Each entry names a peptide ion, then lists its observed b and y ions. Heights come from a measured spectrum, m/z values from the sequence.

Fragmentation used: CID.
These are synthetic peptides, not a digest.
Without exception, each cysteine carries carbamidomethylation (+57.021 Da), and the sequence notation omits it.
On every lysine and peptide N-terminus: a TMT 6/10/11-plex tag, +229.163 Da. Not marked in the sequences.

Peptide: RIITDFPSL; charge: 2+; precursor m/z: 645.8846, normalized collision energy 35
219.134	2	y2
316.187	12	y3
357.247	2	b4++
386.271	2	b1
414.761	100	b5++
463.255	25	y4
488.295	18	b6++
536.821	20	b7++
580.337	14	b8++
612.439	4	b3
713.487	2	b4
828.514	52	b5
975.582	22	b6

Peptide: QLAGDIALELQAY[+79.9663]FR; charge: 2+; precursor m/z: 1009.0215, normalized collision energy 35
322.187	1	y2
358.229	18	b1
471.313	25	b2
542.350	24	b3
560.265	6	y8++
565.217	7	y3
595.784	5	y9++
599.371	11	b4
636.254	28	y4
652.326	41	y10++
709.839	4	y11++
714.398	100	b5
738.350	27	y12++
764.313	20	y5
773.869	31	y13++
827.482	50	b6
830.411	37	y14++
877.397	62	y6
898.520	60	b7
1011.604	6	b8
1119.523	33	y8
1140.646	34	b9
1190.561	31	y9
1253.730	25	b10
1303.645	66	y10
1381.789	14	b11
1418.672	13	y11
1452.826	7	b12
1475.693	25	y12
1546.730	23	y13
1659.814	13	y14
1695.856	8	b13
1842.924	14	b14

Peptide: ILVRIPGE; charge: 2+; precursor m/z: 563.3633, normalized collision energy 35
205.082	3	y2
302.135	40	y3
335.698	1	y6++
343.254	25	b1
356.258	100	b4++
392.240	1	y7++
412.800	21	b5++
415.219	7	y4
456.338	26	b2
461.326	3	b6++
489.837	16	b7++
555.407	12	b3
571.320	7	y5
670.388	19	y6
711.508	9	b4
783.472	60	y7
824.592	5	b5